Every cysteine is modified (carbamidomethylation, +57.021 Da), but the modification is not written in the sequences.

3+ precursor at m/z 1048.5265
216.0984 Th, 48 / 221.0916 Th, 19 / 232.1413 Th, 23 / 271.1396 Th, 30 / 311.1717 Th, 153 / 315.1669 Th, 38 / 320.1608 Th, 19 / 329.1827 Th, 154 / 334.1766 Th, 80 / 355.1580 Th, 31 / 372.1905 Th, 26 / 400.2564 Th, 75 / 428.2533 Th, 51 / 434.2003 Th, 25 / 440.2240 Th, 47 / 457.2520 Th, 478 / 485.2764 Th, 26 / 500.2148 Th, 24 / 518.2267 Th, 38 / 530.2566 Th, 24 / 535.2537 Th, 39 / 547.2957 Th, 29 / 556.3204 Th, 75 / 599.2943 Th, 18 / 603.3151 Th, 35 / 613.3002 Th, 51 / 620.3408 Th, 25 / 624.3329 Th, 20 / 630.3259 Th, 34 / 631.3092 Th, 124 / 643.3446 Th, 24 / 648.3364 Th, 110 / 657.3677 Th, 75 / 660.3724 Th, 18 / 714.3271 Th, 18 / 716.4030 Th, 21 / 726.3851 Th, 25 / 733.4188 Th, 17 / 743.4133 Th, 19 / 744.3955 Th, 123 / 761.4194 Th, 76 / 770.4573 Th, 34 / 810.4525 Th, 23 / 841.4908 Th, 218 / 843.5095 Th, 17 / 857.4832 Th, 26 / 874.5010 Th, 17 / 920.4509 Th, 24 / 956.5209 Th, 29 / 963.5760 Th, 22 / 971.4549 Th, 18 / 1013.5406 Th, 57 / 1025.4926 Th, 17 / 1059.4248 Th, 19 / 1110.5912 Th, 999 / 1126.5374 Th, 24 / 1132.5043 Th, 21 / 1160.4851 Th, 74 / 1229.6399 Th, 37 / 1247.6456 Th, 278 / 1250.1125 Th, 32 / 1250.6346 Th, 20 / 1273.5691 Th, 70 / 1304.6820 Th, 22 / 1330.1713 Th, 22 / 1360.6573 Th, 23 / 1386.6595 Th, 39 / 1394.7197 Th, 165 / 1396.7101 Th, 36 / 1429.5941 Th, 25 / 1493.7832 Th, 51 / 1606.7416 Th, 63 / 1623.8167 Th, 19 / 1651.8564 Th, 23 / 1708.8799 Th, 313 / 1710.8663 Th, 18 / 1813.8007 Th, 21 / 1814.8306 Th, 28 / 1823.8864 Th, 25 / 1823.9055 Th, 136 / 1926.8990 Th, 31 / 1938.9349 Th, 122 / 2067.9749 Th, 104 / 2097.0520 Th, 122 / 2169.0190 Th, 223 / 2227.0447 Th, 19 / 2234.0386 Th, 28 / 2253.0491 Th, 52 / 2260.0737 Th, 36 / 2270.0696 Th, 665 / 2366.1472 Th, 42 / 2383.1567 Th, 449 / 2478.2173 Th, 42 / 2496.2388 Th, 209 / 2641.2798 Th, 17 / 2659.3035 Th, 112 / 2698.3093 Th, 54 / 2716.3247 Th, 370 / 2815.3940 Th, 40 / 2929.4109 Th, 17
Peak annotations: y11 (1110.5912); y22 (2270.0696); y4 (457.2520); y23 (2383.1567); y26 (2716.3247); y17 (1708.8799); y12 (1247.6456); y21 (2169.0190); y8 (841.4908); y24 (2496.2388); y13 (1394.7197); b3 (329.1827); b3-H2O (311.1717); y18 (1823.9055); b6-NH3 (631.3092); b7-NH3 (744.3955); y19 (1938.9349); y25 (2659.3035); b6 (648.3364); y20 (2067.9749); int(GYL) (334.1766); b7 (761.4194); y6 (657.3677); a4 (400.2564); y5 (556.3204); y10 (1013.5406); y26-H2O (2698.3093); y22-NH3 (2253.0491); y14 (1493.7832); b4 (428.2533); int(TN) (216.0984); y4-NH3 (440.2240); y23-NH3 (2366.1472); y24-H2O (2478.2173); y27 (2815.3940); int(TNV) (315.1669); y12-H2O (1229.6399); b6-H2O (630.3259); y7 (770.4573); int(NVG) (271.1396); y9 (956.5209); b8-NH3 (857.4832); b5 (485.2764); int(TNVG) (372.1905); a6 (620.3408); y22-H2O++ (1126.5374); y16 (1651.8564); y2 (232.1413); y12++ (624.3329); int(GY) (221.0916); int(VGY) (320.1608); b7-H2O (743.4133); b8 (874.5010); y20-H2O++ (1025.4926); y25-H2O (2641.2798)
Likeliest peptide: ITNVGYLITTEDDGGTVFHPGDALTVPQGR
P(correct): 99%
Not ruled out: n/a
Theoretical neutral mass: 3142.5571 Da; Precursor error: +0.2 ppm; Matched intensity: 83%; Backbone bonds with an ion: 24 of 29; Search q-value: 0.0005; Source protein: Metal-dependent hydrolase (SRIMR7_07565, A0ABY3YX94); Position in protein: 120-149

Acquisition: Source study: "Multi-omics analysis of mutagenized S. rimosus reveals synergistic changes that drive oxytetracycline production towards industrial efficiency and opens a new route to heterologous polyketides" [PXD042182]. The biological source of the sample is Streptomyces rimosus subsp. rimosus. Sample conditions: material: cells. The digestion used trypsin. Data were collected on Q Exactive HF. Charge deconvolution was applied to those fragments whose charge was readable.